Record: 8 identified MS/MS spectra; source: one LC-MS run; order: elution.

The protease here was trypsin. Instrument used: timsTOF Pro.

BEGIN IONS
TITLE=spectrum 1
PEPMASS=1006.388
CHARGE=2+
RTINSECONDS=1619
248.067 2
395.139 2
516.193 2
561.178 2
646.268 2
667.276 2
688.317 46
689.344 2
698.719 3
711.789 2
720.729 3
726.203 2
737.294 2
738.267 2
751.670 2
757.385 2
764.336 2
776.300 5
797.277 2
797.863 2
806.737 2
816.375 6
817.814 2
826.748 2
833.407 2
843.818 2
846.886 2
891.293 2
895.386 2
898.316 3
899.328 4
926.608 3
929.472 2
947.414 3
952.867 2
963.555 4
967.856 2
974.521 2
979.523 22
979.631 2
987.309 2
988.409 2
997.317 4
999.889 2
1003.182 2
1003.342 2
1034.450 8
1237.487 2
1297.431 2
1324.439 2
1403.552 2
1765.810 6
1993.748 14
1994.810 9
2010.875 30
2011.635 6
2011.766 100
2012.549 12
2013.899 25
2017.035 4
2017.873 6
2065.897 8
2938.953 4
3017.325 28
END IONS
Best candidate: SC[Carbamidomethyl]VDANEC[Carbamidomethyl]EMGAPC[Carbamidomethyl]QQR
Match confidence: probable, 90%
Observed mass: 2010.761 Da
Fragment assignments:
688.317	y5
816.375	y7 +GA
947.414	y8 +M
248.067	b2 +SC[Carbamidomethyl]
1324.439	b12
2011.766	precursor

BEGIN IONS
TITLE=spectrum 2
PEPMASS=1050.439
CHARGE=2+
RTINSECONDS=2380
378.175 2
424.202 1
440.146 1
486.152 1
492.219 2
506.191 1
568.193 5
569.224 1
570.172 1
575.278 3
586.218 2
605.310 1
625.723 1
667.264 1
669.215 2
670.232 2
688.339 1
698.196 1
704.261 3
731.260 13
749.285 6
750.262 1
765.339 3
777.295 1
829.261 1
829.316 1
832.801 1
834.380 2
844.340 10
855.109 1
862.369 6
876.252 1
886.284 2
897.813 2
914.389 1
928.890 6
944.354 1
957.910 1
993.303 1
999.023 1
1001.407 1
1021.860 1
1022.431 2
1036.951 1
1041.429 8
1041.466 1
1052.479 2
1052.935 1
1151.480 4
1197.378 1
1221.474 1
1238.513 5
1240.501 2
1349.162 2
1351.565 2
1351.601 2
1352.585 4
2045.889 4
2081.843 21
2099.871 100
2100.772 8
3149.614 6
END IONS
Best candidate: ENNNNYLSEQEC[Carbamidomethyl]LNAC[Carbamidomethyl]K
Match confidence: secure, 99%
Observed mass: 2098.863 Da
Fragment assignments:
378.175	y3 +AC[Carbamidomethyl]K
492.219	y4 +N
605.310	y5 +L
765.339	y6 +C[Carbamidomethyl]
1022.431	y8 +QE
1151.480	y9 +E
1238.513	y10 +S
1351.601	y11 +L
928.890	y15++
586.218	b5
749.285	b6 +Y
862.369	b7 +L
1221.474	y10-NH3
731.260	b6-H2O
1041.429	precursor-H2O++
2099.871	precursor

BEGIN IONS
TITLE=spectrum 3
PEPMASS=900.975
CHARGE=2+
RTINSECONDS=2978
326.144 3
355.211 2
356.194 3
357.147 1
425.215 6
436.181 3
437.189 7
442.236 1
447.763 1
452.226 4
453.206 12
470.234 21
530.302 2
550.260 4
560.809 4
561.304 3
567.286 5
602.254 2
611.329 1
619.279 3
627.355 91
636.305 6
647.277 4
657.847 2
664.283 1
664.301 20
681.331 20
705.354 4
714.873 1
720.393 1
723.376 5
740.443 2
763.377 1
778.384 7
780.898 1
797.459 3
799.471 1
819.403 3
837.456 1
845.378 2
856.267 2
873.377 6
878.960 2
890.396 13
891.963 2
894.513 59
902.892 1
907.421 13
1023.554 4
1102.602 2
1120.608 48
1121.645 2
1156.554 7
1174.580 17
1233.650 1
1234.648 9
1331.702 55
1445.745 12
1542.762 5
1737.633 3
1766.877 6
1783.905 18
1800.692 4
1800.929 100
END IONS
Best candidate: AGINNPNPEPGIPQNLR
Match confidence: secure, 99%
Observed mass: 1799.935 Da
Fragment assignments:
530.302	y4
627.355	y5 +P
740.443	y6 +I
797.459	y7 +G
894.513	y8 +P
447.763	y8++
1023.554	y9 +E
1120.608	y10 +P
560.809	y10++
1234.648	y11 +N
1331.702	y12 +P
1445.745	y13 +N
723.376	y13++
356.194	b4
470.234	b5 +N
567.286	b6 +P
681.331	b7 +N
778.384	b8 +P
907.421	b9 +E
1174.580	b12 +PGI
1102.602	y10-H2O
657.847	y12-NH3++
1542.762	y14-NH3
452.226	b5-H2O
453.206	b5-NH3
550.260	b6-NH3
664.301	b7-NH3
890.396	b9-NH3
442.236	a5
891.963	precursor-H2O++
1800.929	precursor
326.144	internal-NNP

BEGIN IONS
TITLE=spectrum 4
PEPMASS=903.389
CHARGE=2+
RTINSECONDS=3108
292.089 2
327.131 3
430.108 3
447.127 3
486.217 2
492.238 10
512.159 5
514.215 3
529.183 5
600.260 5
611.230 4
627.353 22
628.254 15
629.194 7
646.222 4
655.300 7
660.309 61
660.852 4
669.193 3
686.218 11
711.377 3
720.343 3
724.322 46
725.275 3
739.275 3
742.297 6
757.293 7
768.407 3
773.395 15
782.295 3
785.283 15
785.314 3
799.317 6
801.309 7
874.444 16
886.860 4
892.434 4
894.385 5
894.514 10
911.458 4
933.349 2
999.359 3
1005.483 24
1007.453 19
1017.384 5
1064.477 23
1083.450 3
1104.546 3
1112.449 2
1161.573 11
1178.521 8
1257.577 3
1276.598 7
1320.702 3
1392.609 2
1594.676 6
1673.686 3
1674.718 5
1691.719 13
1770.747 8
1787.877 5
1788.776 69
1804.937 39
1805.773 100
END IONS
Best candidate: [Gln->pyro-Glu]-QQC[Carbamidomethyl]NDGVM[Oxidation]TLPEC[Carbamidomethyl]VR
Match confidence: probable, 90%
Observed mass: 1804.763 Da
Fragment assignments:
660.309	y5
773.395	y6 +L
874.444	y7 +T
629.194	b5
686.218	b6 +G
785.283	b7 +V
669.193	b6-NH3
757.293	a7
894.385	precursor-H2O++
Another precursor seems to contribute: VGINTPNSQPGIPQNLR, charge 2, m/z 902.99; its peaks: y5 627.353, y8 894.514, b9 911.458, y12 1320.702

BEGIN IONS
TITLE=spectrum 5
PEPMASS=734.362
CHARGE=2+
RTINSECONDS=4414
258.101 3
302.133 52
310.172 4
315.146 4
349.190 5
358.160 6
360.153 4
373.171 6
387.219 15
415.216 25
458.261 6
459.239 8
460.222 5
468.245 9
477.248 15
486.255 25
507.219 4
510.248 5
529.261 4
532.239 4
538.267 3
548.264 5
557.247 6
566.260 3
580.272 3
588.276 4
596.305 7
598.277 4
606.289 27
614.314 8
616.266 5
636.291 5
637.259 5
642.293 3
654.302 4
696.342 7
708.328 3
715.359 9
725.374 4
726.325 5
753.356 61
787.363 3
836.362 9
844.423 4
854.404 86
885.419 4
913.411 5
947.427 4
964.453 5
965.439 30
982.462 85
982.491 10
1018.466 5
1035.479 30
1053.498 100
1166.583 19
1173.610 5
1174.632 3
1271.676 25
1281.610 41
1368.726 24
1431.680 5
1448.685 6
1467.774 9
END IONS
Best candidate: SVDLAQTFEQMAK
Match confidence: secure, 99%
Observed mass: 1466.709 Da
Fragment assignments:
349.190	y3 +MAK
477.248	y4 +Q
606.289	y5 +E
753.356	y6 +F
854.404	y7 +T
982.462	y8 +Q
1053.498	y9 +A
1166.583	y10 +L
1281.610	y11 +D
302.133	b3 +SVD
415.216	b4 +L
486.255	b5 +A
614.314	b6 +Q
715.359	b7 +T
459.239	y4-H2O
460.222	y4-NH3
588.276	y5-H2O
964.453	y8-H2O
965.439	y8-NH3
1035.479	y9-H2O
468.245	b5-H2O
596.305	b6-H2O
844.423	b8-H2O
458.261	a5

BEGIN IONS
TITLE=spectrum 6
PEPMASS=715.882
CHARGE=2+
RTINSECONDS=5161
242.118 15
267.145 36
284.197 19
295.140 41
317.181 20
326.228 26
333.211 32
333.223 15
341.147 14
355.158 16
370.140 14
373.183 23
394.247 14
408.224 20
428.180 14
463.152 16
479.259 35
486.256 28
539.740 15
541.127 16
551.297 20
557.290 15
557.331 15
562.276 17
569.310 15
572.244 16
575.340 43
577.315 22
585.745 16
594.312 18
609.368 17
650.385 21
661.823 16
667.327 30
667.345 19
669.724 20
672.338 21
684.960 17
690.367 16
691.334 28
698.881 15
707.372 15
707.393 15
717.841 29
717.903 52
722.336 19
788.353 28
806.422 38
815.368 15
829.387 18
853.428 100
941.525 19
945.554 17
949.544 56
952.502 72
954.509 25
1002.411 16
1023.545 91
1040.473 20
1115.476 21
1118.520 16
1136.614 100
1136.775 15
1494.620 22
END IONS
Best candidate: FFLAVYDEISVK
Match confidence: secure, 99%
Observed mass: 1429.749 Da
Fragment assignments:
333.211	y3 +SVK
575.340	y5 +EI
690.367	y6 +D
853.428	y7 +Y
952.502	y8 +V
1023.545	y9 +A
1136.614	y10 +L
295.140	b2 +FF
408.224	b3 +L
479.259	b4 +A
557.331	y5-H2O
267.145	a2
707.372	precursor-NH3++
284.197	internal-LAV

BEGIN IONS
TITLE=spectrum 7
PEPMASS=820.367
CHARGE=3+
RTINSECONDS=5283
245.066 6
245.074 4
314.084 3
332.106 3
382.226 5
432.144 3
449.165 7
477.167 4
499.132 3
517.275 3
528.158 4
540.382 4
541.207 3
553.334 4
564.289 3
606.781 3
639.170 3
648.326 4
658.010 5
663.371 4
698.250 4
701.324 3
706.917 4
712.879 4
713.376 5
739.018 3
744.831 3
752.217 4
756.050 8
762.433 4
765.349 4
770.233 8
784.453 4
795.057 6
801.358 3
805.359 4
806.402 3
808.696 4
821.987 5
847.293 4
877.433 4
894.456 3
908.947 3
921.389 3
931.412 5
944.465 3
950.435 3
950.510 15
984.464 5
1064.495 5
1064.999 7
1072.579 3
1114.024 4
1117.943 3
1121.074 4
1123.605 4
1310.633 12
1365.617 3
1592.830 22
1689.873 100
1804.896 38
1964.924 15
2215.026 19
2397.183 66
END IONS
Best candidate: DESYC[Carbamidomethyl]DPPALFHVSGDFSFIR
Match confidence: probable, 90%
Observed mass: 2458.079 Da
Fragment assignments:
712.879	y12++
1592.830	y14 +PA
1689.873	y15 +P
1804.896	y16 +D
1964.924	y17 +C[Carbamidomethyl]
1064.495	y18++ +Y
2215.026	y19 +S
739.018	y19+++
245.074	b2 +DE
332.106	b3 +S
770.233	b6 +YC[Carbamidomethyl]D
894.456	y16-NH3++
477.167	b4-H2O
752.217	b6-H2O
713.376	y12++ 13C
1064.999	y18++ 13C

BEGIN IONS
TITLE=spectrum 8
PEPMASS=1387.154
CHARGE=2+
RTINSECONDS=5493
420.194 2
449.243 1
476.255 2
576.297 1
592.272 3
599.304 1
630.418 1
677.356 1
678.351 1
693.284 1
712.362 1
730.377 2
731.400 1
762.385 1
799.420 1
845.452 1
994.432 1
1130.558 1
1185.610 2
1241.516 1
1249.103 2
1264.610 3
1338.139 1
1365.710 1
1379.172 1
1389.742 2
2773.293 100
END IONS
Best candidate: FEVTVTAPETVSIDDEFMAVEVC[Carbamidomethyl]GK
Match confidence: probable, 90%
Observed mass: 2772.293 Da
Fragment assignments:
592.272	y5
762.385	y7 +AV
1249.103	y23++
576.297	b5
677.356	b6 +T
845.452	b8 +AP
730.377	b7-H2O
2773.293	precursor